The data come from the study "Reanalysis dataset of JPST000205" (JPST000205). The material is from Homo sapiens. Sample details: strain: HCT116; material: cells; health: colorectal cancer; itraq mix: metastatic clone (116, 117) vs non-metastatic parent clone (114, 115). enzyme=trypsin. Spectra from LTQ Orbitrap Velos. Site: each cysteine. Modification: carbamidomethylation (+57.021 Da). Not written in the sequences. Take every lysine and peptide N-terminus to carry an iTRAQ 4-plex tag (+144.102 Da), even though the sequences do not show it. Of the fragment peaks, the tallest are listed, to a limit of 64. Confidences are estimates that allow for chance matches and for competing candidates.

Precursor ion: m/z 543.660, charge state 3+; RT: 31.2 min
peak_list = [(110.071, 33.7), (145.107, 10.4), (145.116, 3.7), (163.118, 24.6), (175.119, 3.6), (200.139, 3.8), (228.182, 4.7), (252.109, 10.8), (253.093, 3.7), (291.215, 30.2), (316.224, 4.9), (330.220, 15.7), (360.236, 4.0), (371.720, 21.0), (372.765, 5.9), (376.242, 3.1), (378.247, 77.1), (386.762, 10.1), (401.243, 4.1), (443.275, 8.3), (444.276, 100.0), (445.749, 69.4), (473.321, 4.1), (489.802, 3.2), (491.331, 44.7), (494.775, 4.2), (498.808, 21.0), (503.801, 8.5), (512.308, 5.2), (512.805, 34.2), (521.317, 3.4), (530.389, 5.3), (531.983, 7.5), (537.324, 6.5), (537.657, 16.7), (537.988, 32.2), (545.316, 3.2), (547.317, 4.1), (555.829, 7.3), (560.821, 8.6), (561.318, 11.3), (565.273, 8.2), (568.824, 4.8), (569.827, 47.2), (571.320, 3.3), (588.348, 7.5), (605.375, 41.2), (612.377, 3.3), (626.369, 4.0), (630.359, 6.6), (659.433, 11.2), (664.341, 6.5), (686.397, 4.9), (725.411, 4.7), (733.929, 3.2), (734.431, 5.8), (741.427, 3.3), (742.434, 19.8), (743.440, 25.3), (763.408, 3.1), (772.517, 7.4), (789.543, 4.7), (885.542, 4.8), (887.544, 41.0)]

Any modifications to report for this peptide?
The answer is no.

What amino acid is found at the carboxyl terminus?
Lysine, symbol K.

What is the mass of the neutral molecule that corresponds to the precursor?
1627.958 Da [(m/z − 1.00728) × 3].

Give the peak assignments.
immonium H 110.07
internal HN 252.11
internal DH 253.09
y1 291.22
b3^2+ 330.22
y2-H2O 360.24
y5^2+ 371.72
y2 378.25
b4^2+ 386.76
b5^2+ 444.28
y3-H2O 473.32
y3 491.33
b6-H2O^2+ 503.80
b6^2+ 512.81
b2 530.39
p-H2O^3+ 537.66
p-NH3^3+ 537.99
b7-H2O^2+ 560.82
b7-NH3^2+ 561.32
b7^2+ 569.83
y4-NH3 588.35
y4 605.38
b8^2+ 626.37
internal KELD 630.36
b3 659.43
y9^2+ 686.40
y5-NH3 725.41
y5 742.43
b4 772.52
b5 887.54

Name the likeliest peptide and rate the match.
IKELDHNISK [0.99]

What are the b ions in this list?
b2, b3, b4, b5, b6, b7 and b8.

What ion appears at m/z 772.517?
m/z 772.517 is due to b4, that is, the first 4 residues (IKEL), charge 1+.

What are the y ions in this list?
y1, y2, y3, y4, y5 and y9.